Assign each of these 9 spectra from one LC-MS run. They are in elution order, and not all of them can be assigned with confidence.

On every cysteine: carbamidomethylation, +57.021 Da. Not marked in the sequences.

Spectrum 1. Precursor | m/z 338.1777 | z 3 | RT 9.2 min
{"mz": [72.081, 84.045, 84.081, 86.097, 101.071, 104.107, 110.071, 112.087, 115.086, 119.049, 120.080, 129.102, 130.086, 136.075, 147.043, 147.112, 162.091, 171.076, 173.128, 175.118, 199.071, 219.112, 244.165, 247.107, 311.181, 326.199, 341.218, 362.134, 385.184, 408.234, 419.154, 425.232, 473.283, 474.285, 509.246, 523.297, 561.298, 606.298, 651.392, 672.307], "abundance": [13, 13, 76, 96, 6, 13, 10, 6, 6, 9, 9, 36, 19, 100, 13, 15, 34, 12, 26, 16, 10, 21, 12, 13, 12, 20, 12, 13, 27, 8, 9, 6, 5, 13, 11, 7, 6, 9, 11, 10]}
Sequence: [+26.0157]-YGDGPRPPK (0.70)
Peak labels:
147.11  y1+
244.17  y2+
341.22  y3+
651.39  y6+
326.20  y6++
247.11  b2+
362.13  b3+
419.15  b4+
672.31  b6+
385.18  b7++
129.10  y1-H2O+
130.09  y1-NH3+
162.09  a1+
219.11  a2+
311.18  int. GPR
408.23  int. GPRP
84.08  immonium K-NH3
112.09  immonium R-NH3
136.08  immonium Y

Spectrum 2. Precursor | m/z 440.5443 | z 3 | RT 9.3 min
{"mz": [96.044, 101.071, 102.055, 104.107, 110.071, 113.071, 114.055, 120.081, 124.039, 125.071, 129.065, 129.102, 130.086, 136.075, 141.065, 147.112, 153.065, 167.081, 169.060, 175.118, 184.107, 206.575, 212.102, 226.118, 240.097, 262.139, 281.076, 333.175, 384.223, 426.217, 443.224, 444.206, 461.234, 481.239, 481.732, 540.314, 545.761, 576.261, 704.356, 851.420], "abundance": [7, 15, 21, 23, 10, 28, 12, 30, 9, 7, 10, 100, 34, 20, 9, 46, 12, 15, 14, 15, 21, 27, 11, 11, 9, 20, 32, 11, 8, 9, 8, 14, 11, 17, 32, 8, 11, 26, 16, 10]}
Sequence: [+26.0157]-NAEQFKDQADK (0.90)
Modifications: an acetaldehyde adduct on the N-terminus | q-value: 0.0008 | Order not fixed by the main ion series: E3-Q4
Peak labels:
147.11  y1+
262.14  y2+
333.18  y3+
461.23  y4+
576.26  y5+
704.36  y6+
851.42  y7+
426.22  y7++
141.07  b1+
212.10  b2+
129.10  y1-H2O+
130.09  y1-NH3+
443.22  y4-H2O+
444.21  y4-NH3+
481.24  y8-H2O++
481.73  y8-NH3++
545.76  y9-H2O++
113.07  a1+
184.11  a2+
101.07  immonium Q
102.06  immonium E
120.08  immonium F

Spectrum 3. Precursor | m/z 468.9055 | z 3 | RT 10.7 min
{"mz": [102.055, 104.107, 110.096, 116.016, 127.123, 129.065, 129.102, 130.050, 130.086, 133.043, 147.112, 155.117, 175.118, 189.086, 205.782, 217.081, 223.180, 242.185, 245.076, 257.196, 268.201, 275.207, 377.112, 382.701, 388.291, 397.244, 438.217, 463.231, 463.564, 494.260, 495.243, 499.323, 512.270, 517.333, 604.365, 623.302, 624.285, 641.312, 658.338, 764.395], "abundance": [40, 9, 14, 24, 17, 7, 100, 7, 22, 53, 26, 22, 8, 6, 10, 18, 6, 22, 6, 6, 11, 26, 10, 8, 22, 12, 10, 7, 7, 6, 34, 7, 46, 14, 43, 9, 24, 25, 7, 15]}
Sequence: [+26.0157]-KLEDECSELKK (0.90)
Modifications: an acetaldehyde adduct on the N-terminus | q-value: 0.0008 | Order not fixed by the main ion series: none
Peak labels:
147.11  y1+
275.21  y2+
388.29  y3+
517.33  y4+
604.37  y5+
764.40  y6+
382.70  y6++
155.12  b1+
268.20  b2+
397.24  b3+
512.27  b4+
641.31  b5+
129.10  y1-H2O+
130.09  y1-NH3+
257.20  y2-H2O+
499.32  y4-H2O+
438.22  y7-H2O++
494.26  b4-H2O+
495.24  b4-NH3+
623.30  b5-H2O+
624.29  b5-NH3+
127.12  a1+
463.23  precursor-NH3+++
189.09  int. SE-CO
217.08  int. SE
242.19  int. LK
245.08  int. ED
377.11  int. ECS
102.06  immonium E
133.04  immonium C(cam)
463.56  precursor-NH3+++ M+1

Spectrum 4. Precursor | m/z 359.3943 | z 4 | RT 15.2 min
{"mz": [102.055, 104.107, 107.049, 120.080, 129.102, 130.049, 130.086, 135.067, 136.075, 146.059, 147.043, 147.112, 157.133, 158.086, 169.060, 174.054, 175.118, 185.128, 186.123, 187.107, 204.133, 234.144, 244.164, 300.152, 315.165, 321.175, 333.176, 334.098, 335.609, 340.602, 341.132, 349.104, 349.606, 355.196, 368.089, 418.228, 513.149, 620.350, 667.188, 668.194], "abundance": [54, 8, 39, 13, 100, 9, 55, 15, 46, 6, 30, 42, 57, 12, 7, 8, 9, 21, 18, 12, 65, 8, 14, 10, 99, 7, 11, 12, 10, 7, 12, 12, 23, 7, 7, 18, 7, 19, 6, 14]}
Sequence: ALEESNYELEGK + an iron(III) ion in place of three protons (+52.911 Da) (site open) (0.40)
Peak labels:
147.11  y1+
204.13  y2+
333.18  y3+
185.13  b2+
129.10  y1-H2O+
130.09  y1-NH3+
186.12  y2-H2O+
187.11  y2-NH3+
315.17  y3-H2O+
158.09  y3-H2O++
157.13  a2+
102.06  immonium E
136.08  immonium Y

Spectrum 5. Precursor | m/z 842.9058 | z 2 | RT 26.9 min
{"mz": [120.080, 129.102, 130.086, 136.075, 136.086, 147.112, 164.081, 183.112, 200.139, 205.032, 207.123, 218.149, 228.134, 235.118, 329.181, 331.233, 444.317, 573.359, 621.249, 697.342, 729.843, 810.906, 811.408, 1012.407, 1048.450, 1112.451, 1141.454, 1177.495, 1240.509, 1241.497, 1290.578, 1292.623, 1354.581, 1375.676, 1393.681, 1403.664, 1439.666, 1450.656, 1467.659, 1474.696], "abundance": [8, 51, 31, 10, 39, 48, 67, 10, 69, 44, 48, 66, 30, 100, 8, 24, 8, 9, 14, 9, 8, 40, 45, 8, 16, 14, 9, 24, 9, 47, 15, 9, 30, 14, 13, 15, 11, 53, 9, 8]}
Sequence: NLTEEM[+15.9949]AGLDEIIAK with a sodium ion in place of a proton (+21.982 Da) (unlocalised) (0.90)
Peak labels:
147.11  y1+
218.15  y2+
331.23  y3+
444.32  y4+
573.36  y5+
228.13  b2+
329.18  b3+
1112.45  b10+
1241.50  b11+
1354.58  b12+
1467.66  b13+
129.10  y1-H2O+
130.09  y1-NH3+
1292.62  y12-CH4SO+
1393.68  y13-CH4SO+
1439.67  y13-H2O+
1048.45  b10-CH4SO+
1177.50  b11-CH4SO+
1290.58  b12-CH4SO+
1403.66  b13-CH4SO+
1474.70  b14-CH4SO+
200.14  a2+
810.91  precursor-CH4SO++
811.41  precursor-CH4SO++ M+1

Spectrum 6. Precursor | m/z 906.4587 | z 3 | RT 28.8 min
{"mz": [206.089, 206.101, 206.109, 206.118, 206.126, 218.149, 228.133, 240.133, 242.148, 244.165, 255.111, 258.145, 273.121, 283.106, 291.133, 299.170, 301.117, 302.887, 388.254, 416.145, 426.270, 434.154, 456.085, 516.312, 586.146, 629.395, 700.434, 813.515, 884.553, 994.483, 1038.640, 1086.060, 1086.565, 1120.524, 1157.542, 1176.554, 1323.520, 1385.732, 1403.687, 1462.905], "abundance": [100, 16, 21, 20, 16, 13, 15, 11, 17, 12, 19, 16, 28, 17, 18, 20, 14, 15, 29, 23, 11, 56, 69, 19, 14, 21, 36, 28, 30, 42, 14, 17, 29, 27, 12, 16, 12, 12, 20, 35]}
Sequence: [+42.0106]-EFDISQQNSKIEDEQALALQLQK (0.30)
Peak labels:
388.25  y3+
516.31  y4+
629.40  y5+
700.43  y6+
813.52  y7+
884.55  y8+
1385.73  y12+
1086.06  y19++
434.15  b3+
258.15  y2-NH3+
301.12  b2-H2O+
416.15  b3-H2O+
291.13  a2+
426.27  int. LALQ
1086.57  y19++ M+1

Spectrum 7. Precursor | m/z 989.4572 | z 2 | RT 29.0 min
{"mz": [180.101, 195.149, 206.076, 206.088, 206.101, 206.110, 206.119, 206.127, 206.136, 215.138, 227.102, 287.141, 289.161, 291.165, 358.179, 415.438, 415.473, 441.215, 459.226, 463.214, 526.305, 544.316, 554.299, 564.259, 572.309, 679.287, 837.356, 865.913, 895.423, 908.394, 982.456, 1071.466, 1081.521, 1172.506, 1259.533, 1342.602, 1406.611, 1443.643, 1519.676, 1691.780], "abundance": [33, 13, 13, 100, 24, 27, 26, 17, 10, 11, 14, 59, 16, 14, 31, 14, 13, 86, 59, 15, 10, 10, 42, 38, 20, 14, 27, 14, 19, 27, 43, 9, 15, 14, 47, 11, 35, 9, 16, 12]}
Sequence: [+42.0106]-LMATLFSTYASADTGDSGK (0.85)
Modifications: acetylation on the N-terminus | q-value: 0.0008 | Order not fixed by the main ion series: L1-M2, T8-Y9, S11-A12, G15-D16, S17-K19
Peak labels:
291.17  y3+
463.21  y5+
564.26  y6+
679.29  y7+
837.36  y9+
908.39  y10+
1172.51  y12+
1259.53  y13+
1406.61  y14+
1519.68  y15+
1691.78  y17+
287.14  b2+
358.18  b3+
459.23  b4+
572.31  b5+
441.22  b4-H2O+
554.30  b5-H2O+
544.32  a5+
215.14  int. TL

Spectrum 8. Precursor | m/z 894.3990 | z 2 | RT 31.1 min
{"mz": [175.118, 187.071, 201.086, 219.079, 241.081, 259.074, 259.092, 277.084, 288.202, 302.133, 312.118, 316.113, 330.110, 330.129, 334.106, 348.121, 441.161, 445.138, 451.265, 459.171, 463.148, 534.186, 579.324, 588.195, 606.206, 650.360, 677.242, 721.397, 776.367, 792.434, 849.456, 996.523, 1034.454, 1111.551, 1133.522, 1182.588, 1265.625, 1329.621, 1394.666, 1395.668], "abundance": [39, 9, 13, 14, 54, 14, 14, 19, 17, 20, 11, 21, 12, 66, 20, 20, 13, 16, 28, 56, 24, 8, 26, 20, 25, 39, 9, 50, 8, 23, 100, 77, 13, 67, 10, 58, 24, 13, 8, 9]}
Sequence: [+43.0058]-TDAQM[+15.9949]ADFGAAAQYLR (0.70)
Peak labels:
175.12  y1+
288.20  y2+
451.27  y3+
579.32  y4+
650.36  y5+
721.40  y6+
792.43  y7+
849.46  y8+
996.52  y9+
1111.55  y10+
1182.59  y11+
1329.62  y12+
1265.63  y12-CH4SO+
187.07  int. DA
219.08  int. M[+15.9949]A
334.11  int. M[+15.9949]AD

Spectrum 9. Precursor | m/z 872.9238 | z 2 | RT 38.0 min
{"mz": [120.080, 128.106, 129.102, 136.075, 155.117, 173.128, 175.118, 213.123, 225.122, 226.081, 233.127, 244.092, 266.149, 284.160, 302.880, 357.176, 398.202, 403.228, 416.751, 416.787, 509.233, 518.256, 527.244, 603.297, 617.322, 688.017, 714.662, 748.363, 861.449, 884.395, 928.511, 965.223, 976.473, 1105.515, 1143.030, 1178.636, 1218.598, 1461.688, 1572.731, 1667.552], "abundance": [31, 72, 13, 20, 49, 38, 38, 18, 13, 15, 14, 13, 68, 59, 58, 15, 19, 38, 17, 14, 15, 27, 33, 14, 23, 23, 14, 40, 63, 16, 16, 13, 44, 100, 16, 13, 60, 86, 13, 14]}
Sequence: [+42.0106]-LQNEIEDLMVDVER (0.75)
Peak labels:
175.12  y1+
403.23  y3+
518.26  y4+
617.32  y5+
748.36  y6+
861.45  y7+
976.47  y8+
1105.52  y9+
1218.60  y10+
1461.69  y12+
284.16  b2+
398.20  b3+
527.24  b4+
884.40  b7+
266.15  b2-H2O+
509.23  b4-H2O+
128.11  a1+
226.08  int. NE-H2O
244.09  int. NE
357.18  int. NEI

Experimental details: The sample was obtained from Mus musculus. Recorded for this sample: genotype: wild type; treatment: anti-MCCA antibody pull-down. Digest: trypsin. Note that the data were acquired on Q Exactive with HCD fragmentation.